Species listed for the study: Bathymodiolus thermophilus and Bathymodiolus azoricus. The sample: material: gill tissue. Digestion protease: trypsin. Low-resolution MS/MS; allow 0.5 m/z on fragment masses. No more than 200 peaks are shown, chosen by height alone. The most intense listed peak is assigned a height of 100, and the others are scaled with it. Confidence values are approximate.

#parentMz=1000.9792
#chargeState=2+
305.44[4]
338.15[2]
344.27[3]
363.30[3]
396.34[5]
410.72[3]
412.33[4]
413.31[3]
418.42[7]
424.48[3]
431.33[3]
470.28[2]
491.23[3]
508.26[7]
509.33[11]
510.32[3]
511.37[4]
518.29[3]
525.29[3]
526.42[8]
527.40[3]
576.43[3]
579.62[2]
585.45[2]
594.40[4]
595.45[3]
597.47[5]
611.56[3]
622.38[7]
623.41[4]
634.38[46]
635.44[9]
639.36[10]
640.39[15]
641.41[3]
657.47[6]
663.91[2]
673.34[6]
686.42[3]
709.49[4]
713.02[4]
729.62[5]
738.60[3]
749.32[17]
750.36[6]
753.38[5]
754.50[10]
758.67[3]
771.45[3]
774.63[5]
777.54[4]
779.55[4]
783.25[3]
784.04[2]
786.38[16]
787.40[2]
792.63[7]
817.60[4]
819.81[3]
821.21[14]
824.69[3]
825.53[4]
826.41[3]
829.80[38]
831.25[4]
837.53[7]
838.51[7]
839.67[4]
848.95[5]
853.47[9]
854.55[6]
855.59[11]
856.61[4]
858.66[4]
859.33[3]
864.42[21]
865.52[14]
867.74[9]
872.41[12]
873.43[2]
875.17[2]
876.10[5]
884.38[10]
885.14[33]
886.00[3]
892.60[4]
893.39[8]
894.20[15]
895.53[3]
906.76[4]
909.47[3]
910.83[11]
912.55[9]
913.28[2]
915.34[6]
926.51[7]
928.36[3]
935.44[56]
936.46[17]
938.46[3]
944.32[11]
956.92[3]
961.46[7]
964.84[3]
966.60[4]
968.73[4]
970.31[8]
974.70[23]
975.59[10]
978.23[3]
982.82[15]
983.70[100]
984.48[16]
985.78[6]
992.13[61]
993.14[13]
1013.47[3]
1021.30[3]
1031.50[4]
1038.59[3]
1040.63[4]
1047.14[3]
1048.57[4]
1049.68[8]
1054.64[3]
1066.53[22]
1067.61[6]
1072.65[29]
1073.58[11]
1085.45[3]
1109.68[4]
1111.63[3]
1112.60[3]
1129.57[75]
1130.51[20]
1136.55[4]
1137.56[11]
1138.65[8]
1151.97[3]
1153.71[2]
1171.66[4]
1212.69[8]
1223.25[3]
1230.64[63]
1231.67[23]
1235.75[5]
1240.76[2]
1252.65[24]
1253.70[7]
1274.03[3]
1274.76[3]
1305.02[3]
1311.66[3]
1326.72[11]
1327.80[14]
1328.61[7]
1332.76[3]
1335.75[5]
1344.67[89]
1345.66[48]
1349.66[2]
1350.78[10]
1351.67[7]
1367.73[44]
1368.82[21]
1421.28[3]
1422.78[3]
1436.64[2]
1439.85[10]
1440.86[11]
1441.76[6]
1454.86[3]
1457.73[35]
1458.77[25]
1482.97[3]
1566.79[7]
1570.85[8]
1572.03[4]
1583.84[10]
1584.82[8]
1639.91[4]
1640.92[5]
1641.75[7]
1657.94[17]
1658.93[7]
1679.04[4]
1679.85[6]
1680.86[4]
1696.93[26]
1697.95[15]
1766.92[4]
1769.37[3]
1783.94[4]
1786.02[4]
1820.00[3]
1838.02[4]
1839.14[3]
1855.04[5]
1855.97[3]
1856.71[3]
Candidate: NTQSLLNTGHADDSELSAK [very high]
Mods: none; Theoretical neutral mass: 1999.9447 Da; Mass error: -0.4 ppm; Share of listed intensity explained: 58%; Measured neutral mass: 1999.944 Da
Peaks accounted for:
344.27	b3
418.42	y4
431.33	b4
634.38	y6
635.44	y6 isotope
639.36	b6-H2O
640.39	b6-NH3
641.41	b6-NH3 isotope
657.47	b6
749.32	y7
750.36	y7 isotope
753.38	b7-H2O
754.50	b7-NH3
771.45	b7
829.80	y16++
855.59	b8-NH3
856.61	b8-NH3 isotope
864.42	y8
865.52	y8 isotope
872.41	b8
873.43	b8 isotope
893.39	y17++
912.55	b9-NH3
935.44	y9
936.46	y9 isotope
944.32	y18++
992.13	p-H2O++
1048.57	b10-H2O
1066.53	b10
1067.61	b10 isotope
1072.65	y10
1073.58	y10 isotope
1129.57	y11
1130.51	y11 isotope
1137.56	b11
1138.65	b11 isotope
1230.64	y12
1231.67	y12 isotope
1252.65	b12
1253.70	b12 isotope
1326.72	y13-H2O
1344.67	y13
1345.66	y13 isotope
1349.66	b13-H2O
1367.73	b13
1368.82	b13 isotope
1457.73	y14
1458.77	y14 isotope
1566.79	b15-NH3
1570.85	y15
1572.03	y15 isotope
1583.84	b15
1584.82	b15 isotope
1657.94	y16
1658.93	y16 isotope
1679.85	b16-NH3
1680.86	b16-NH3 isotope
1696.93	b16
1697.95	b16 isotope
1766.92	b17-NH3
1783.94	b17